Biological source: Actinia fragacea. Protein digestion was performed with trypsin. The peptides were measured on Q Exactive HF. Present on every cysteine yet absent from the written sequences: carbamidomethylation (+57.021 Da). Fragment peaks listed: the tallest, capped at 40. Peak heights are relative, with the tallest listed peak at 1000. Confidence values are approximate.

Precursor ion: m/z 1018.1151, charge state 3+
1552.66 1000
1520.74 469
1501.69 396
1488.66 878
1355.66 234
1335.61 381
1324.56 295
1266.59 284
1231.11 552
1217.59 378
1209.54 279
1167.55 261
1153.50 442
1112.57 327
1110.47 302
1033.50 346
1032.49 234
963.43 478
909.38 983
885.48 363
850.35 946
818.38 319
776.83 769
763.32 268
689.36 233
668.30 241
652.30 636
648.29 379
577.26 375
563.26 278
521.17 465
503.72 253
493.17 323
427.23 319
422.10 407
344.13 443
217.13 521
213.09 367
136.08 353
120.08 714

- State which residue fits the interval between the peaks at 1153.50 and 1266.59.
  Subtraction gives 113.09, which matches the residue mass of leucine or isoleucine (L/I) (113.08).

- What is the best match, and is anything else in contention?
  ASIHQDPCPFLSFPMDVM(ox)LSDNEETR 0.90

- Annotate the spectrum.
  {"y5": 648.29, "y6": 763.32, "y7": 850.35, "y8": 963.43, "y9": 1110.47, "y10": 1209.54, "y11": 1324.56, "y13": 1552.66, "y13 2+": 776.83, "b6": 652.30, "b8": 909.38, "b9 2+": 503.72, "b10": 1153.50, "b10 2+": 577.26, "b11": 1266.59, "y13-CH4SO": 1488.66, "b12-H2O": 1335.61, "b12-H2O 2+": 668.30, "int DP": 213.09, "int PMD": 344.13, "int MDVM(ox)": 493.17, "int PFLSFP": 689.36, "imm(F)": 120.08}

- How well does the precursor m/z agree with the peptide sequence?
  Using the theoretical m/z of 1018.1210, one obtains an error of -5.8 ppm.

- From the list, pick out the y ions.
  y5, y6, y7, y8, y9, y10, y11 and y13.

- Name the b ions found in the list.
  b6, b8, b9, b10 and b11.